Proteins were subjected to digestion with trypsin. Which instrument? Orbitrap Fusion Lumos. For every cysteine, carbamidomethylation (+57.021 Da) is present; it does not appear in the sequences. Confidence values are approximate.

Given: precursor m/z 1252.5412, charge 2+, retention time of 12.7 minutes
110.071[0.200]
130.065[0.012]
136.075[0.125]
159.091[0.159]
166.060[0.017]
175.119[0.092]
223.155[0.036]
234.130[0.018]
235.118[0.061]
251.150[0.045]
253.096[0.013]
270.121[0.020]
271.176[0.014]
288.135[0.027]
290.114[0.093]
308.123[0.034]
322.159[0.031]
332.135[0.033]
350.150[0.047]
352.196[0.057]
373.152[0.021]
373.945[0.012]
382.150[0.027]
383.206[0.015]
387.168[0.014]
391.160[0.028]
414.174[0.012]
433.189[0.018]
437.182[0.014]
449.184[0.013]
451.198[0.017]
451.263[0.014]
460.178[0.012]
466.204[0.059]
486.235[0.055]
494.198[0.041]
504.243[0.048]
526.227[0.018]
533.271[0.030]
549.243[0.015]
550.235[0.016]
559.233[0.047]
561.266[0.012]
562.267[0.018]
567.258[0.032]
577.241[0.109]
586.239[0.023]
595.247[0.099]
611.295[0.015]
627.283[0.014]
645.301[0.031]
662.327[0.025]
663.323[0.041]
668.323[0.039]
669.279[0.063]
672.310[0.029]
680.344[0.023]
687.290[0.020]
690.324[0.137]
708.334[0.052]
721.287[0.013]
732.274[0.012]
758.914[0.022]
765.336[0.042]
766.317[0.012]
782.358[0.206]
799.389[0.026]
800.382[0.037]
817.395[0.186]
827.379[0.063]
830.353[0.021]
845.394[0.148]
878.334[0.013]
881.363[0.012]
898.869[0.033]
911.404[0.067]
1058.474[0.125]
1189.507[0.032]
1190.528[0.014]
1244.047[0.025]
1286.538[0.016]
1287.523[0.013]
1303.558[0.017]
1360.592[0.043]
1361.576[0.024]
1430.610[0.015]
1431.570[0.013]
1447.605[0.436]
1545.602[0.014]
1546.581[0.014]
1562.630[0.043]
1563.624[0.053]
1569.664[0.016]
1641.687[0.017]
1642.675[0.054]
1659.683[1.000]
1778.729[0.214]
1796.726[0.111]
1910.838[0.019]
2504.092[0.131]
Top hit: GSYWTLHPDSGNMFENGCYLR, 99%
Mods: only the fixed ones | Precursor mass error: -0.3 ppm | Matched intensity: 80% | Bond coverage: 17 of 20 | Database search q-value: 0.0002 | Measured neutral mass: 2503.068 Da | Stretches of unproven order: G1-Y3, Y19-L20
Identified fragments:
- y1, 175.12
- y3, 451.26
- y4, 611.30
- y5, 668.32
- y6, 782.36
- y7, 911.40
- y8, 1058.47
- y9, 1189.51
- y10, 1303.56
- y11, 1360.59
- y12, 1447.61
- y13, 1562.63
- y14, 1659.68
- y14++, 830.35
- y15, 1796.73
- y15++, 898.87
- b3, 308.12
- b4, 494.20
- b5, 595.25
- b6, 708.33
- b7, 845.39
- y2-NH3, 271.18
- y6-NH3, 765.34
- y10-NH3, 1286.54
- y13-NH3, 1545.60
- y14-H2O, 1641.69
- y14-NH3, 1642.68
- y15-H2O, 1778.73
- b3-H2O, 290.11
- b5-H2O, 577.24
- b6-H2O, 690.32
- b7-H2O, 827.38
- a4, 466.20
- a5, 567.26
- a7, 817.40
- internal LH-CO, 223.16
- internal HP, 235.12
- internal LH, 251.15
- internal WT-H2O, 270.12
- internal WT, 288.14
- internal YW, 350.15
- internal TLH, 352.20
- internal FEN-H2O, 373.15
- internal FEN, 391.16
- internal YWT-H2O, 433.19
- internal SYW, 437.18
- internal YWT, 451.20
- Imm-H, 110.07
- Imm-Y, 136.08
- Imm-W, 159.09
- y13 iso1, 1563.62